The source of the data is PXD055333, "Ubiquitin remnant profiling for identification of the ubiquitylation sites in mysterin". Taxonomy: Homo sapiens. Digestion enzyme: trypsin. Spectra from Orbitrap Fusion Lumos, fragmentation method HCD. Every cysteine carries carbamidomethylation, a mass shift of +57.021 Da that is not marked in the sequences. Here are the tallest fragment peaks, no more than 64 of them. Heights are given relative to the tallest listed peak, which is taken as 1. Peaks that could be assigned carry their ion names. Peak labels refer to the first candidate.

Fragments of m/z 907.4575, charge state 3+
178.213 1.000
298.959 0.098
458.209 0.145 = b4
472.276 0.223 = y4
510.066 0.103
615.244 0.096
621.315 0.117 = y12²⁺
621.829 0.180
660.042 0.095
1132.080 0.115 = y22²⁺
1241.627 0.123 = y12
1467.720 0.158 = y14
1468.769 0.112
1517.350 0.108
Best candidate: SPICPALSGK[+114.0429]GAPEPGTQDASIPVEK
Confidence in the match: 0.60
Other candidates: something unlisted [0.40]
Measured neutral mass: 2719.351 Da